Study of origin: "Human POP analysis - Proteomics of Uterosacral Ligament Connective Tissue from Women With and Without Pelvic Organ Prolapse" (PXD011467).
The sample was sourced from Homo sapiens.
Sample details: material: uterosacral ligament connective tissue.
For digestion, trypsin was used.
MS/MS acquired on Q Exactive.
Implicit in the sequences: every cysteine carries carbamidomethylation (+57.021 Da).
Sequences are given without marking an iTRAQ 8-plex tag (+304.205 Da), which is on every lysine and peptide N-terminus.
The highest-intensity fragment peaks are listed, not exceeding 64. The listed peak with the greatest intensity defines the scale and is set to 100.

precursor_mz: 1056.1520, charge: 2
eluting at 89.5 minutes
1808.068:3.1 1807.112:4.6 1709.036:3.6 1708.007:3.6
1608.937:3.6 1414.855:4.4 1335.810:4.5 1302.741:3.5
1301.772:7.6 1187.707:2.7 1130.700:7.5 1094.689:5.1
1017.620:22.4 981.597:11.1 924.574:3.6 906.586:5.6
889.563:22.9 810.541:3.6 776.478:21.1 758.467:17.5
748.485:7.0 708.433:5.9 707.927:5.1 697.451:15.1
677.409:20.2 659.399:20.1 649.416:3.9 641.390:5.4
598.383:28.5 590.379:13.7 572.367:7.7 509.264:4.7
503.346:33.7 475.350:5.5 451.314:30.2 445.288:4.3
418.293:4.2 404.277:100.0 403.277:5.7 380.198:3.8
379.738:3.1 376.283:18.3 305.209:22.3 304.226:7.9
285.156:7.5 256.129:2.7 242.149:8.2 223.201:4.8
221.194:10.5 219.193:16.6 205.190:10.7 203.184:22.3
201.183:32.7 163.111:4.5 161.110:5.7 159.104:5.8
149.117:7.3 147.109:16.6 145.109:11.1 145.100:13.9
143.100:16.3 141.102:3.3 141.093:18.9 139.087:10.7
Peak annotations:
451.31 → y(1) +K
598.38 → y(2) +F
697.45 → y(3) +V
810.54 → y(4) +I
924.57 → y(5) +N
981.60 → y(6) +G
1094.69 → y(7) +L
1335.81 → y(9) +LQ
1608.94 → y(12) +SSV
1708.01 → y(13) +V
404.28 → b(1) +V
503.35 → b(2) +V
590.38 → b(3) +S
677.41 → b(4) +S
776.48 → b(5) +V
889.56 → b(6) +L
1017.62 → b(7) +Q
1130.70 → b(8) +L
1187.71 → b(9) +G
1301.77 → b(10) +N
1414.86 → b(11) +I
572.37 → b(3)-H2O
659.40 → b(4)-H2O
758.47 → b(5)-H2O
376.28 → a(1)
475.35 → a(2)
649.42 → a(4)
748.49 → a(5)
242.15 → internal LQ
285.16 → internal LGN
305.21 → tag ion
Possible identities:
* VVSSVLQLGNIVFK - 99%
Modifications: only the fixed ones; Elemental formula: C84[13C]14H167N23[15N]2O25; Mass error: -3.8 ppm; Intensity explained: 63%; Bond coverage: 13 of 13; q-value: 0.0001; From protein: Myosin-11 (MYH11, P35749); Taxon: Homo sapiens; Measured neutral mass: 2110.289 Da; Stretches of unproven order: none